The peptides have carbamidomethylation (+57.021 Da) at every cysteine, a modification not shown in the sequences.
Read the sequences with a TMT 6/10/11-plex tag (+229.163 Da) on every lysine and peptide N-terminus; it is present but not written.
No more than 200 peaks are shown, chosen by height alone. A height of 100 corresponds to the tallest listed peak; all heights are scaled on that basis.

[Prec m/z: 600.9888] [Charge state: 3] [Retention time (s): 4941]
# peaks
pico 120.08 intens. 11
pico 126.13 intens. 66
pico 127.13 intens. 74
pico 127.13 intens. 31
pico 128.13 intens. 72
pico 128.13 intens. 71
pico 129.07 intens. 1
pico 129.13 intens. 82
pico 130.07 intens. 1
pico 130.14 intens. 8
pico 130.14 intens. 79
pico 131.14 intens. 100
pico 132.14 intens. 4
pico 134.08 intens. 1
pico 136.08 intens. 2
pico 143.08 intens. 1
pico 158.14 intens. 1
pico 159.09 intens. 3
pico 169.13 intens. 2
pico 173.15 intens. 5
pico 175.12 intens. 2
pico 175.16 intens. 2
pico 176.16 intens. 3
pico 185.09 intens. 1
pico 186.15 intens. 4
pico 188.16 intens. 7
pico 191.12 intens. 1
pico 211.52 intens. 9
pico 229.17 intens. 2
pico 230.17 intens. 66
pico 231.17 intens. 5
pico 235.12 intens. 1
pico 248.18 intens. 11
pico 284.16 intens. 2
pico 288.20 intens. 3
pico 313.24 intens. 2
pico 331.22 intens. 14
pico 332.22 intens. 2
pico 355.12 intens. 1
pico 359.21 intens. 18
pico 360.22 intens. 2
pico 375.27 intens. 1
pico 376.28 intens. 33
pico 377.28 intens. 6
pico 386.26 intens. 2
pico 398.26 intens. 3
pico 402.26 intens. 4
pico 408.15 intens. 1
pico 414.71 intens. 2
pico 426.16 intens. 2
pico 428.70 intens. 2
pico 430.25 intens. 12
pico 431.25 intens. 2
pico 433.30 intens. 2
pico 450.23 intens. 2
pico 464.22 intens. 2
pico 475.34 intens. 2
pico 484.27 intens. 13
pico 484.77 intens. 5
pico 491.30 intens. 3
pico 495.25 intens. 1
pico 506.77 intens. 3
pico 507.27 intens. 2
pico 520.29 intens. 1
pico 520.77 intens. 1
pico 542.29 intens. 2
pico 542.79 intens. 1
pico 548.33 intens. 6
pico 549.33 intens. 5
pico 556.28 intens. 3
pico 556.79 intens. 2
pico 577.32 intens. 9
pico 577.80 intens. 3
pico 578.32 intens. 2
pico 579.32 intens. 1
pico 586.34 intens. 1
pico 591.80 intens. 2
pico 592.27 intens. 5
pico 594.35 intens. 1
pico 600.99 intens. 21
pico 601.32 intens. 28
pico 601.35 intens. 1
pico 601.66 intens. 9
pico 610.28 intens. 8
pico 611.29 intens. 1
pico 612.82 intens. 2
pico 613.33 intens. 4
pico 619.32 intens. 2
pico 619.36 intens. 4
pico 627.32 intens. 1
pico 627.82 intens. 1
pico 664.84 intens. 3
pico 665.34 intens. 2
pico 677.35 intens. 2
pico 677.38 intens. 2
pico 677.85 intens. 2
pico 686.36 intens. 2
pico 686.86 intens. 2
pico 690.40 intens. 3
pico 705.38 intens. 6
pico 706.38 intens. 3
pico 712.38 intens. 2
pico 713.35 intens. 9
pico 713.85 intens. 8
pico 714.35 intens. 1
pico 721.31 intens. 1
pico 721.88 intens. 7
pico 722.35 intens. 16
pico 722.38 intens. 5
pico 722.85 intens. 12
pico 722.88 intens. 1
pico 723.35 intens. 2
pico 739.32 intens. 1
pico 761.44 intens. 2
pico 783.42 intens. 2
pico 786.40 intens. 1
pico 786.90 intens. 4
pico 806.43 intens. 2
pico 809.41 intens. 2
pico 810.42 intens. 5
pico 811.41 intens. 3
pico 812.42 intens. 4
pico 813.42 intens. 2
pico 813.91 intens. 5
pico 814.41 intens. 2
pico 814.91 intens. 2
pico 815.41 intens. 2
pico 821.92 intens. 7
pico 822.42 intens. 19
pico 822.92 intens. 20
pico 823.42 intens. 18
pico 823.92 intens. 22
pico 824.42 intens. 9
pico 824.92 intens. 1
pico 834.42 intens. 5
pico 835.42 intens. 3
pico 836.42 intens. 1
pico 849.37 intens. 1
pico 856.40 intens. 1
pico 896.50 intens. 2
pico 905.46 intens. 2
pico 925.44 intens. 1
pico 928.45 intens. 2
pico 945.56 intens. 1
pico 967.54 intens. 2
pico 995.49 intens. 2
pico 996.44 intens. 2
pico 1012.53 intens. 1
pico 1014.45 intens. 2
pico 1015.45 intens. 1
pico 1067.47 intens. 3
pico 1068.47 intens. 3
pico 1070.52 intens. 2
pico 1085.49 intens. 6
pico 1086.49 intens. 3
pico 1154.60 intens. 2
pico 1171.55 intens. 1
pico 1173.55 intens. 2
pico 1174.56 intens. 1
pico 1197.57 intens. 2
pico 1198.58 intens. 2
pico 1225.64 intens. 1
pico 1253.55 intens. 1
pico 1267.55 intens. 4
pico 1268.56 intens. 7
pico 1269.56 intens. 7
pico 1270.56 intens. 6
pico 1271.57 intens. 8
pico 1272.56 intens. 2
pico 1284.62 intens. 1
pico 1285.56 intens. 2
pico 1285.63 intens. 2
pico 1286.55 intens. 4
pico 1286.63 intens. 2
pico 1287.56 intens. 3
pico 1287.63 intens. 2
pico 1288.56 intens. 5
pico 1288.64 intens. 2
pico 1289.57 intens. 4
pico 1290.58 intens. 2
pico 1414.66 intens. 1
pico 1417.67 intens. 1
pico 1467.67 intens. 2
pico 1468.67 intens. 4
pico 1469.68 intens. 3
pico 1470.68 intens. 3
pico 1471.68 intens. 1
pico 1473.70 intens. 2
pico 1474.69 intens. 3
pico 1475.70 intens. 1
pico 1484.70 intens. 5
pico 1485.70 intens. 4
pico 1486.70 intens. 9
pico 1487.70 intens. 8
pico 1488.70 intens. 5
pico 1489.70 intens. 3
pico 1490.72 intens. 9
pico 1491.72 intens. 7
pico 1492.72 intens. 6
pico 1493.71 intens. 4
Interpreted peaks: no ion series assigned
Sequences that fit: no confident match
Neutral mass: 1799.945 Da

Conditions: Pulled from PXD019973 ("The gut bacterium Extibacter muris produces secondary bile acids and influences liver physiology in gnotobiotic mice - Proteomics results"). Species: Mus musculus. The sample: material: liver. Proteolysis: trypsin. Which instrument? Q Exactive HF.